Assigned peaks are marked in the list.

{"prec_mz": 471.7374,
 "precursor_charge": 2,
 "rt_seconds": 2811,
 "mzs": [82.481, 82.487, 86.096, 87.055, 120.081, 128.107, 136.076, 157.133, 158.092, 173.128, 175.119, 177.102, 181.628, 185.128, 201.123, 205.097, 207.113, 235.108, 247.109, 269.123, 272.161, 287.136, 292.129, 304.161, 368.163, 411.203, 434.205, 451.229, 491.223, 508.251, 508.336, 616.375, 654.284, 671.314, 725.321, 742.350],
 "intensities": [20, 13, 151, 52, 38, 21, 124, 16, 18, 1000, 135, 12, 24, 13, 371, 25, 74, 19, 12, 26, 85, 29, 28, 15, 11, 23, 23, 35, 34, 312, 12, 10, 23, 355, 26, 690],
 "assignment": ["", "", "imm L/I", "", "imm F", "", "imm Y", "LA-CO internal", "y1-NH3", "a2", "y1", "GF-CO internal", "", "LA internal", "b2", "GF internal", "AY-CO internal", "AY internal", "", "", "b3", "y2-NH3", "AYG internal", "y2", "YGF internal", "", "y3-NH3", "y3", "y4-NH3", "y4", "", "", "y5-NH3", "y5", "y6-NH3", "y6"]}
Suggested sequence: SLAYGFER
Match confidence: near certain, 99%
Alternative assignments: none
Modifications: none; Chemical formula: C43H63N11O13; Monoisotopic mass: 941.4607 Da; Error: -0.5 ppm; Bond coverage: 6 of 7; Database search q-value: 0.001; Neutral mass: 941.460 Da

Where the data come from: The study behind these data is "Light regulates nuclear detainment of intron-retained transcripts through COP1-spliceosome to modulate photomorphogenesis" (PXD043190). The sample derives from Arabidopsis thaliana. Digestion protease: trypsin. These are HCD spectra acquired on Orbitrap Fusion.